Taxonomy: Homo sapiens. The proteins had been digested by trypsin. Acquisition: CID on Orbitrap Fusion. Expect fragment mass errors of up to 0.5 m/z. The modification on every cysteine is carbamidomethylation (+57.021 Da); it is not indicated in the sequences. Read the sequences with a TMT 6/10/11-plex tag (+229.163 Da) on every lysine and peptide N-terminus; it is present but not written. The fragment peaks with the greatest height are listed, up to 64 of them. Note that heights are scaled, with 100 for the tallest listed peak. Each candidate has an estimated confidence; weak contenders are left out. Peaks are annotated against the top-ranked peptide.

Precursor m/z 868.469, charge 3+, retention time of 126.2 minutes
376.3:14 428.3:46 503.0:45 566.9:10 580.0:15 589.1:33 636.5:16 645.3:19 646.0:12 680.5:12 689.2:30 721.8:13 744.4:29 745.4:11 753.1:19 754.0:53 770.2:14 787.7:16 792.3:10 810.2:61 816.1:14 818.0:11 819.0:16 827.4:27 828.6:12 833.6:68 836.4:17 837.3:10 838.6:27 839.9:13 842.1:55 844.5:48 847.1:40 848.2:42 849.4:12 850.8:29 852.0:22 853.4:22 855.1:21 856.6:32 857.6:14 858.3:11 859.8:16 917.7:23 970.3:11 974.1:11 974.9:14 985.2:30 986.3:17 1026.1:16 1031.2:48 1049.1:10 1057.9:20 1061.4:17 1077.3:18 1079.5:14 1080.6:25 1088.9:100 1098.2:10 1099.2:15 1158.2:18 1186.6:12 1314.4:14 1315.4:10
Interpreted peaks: 428.3 y4, 770.2 y7 +NID, 858.3 y16^2+, 503.0 b5^2+, 589.1 b7^2+ +AT, 645.3 b8^2+ +L, 689.2 b9^2+ +S, 753.1 b10^2+ +Q, 917.7 b13^2+ +ITN(deam), 974.9 b14^2+ +N, 1031.2 b15^2+ +I, 1088.9 b16^2+ +D, 1186.6 b18^2+ +PV
Candidate: KACADATLSQITN(deam)NIDPVGR 0.70 or KACADATLSQ(deam)ITNNIDPVGR 0.20
From protein: Guanine nucleotide-binding protein G(I)/G(S)/G(T) subunit beta-1 (GNB1, P62873); Observed mass: 2602.385 Da